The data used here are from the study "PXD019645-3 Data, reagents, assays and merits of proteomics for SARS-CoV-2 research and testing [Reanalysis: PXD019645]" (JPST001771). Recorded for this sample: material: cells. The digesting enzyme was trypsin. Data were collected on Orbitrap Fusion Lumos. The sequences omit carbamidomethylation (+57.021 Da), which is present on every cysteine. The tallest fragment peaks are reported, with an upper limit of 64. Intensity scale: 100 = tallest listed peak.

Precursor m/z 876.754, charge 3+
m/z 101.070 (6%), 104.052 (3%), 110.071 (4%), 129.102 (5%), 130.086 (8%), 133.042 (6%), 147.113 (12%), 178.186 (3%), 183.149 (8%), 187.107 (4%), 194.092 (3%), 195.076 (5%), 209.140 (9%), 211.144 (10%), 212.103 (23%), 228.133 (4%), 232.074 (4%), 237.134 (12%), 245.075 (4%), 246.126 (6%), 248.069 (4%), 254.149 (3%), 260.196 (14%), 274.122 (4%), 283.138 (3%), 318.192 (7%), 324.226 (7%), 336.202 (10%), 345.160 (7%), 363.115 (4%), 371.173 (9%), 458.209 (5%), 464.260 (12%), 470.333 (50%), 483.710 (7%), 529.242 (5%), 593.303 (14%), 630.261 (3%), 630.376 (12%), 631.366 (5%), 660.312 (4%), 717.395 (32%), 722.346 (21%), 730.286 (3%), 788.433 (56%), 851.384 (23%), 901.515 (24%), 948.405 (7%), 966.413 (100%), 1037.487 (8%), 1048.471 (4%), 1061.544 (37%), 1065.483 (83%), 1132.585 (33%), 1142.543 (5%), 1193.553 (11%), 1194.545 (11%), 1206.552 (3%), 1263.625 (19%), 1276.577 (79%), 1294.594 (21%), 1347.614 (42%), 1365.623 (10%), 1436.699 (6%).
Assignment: HVVQEEEDVQTAMACLASCPLLK (high, 99%)
Molecular formula: C110H182N30O38S3; Explained intensity: 88%; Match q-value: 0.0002
Fragment assignments:
- imm Q, 101.070
- imm M, 104.052
- imm H, 110.071
- y1-H2O, 129.102
- y1-NH3, 130.086
- imm C(cam), 133.042
- y1, 147.113
- PL-CO internal, 183.149
- a2, 209.140
- PL internal, 211.144
- VQ internal, 228.133
- AC internal, 232.074
- b2, 237.134
- ED internal, 245.075
- CL-CO internal, 246.126
- SC internal, 248.069
- y2, 260.196
- CL internal, 274.122
- b3-H2O, 318.192
- PLL internal, 324.226
- b3, 336.202
- ACL internal, 345.160
- MAC internal, 363.115
- CPL internal, 371.173
- SCPL internal, 458.209
- b4, 464.260
- y4, 470.333
- b8(2+), 483.710
- b5, 593.303
- y6, 717.395
- b6, 722.346
- y7, 788.433
- b7, 851.384
- y8, 901.515
- b8-H2O, 948.405
- b8, 966.413
- a9, 1037.487
- y9, 1061.544
- b9, 1065.483
- y10, 1132.585
- y11, 1263.625
- b11-H2O, 1276.577
- b11, 1294.594
- b12-H2O, 1347.614
- b12, 1365.623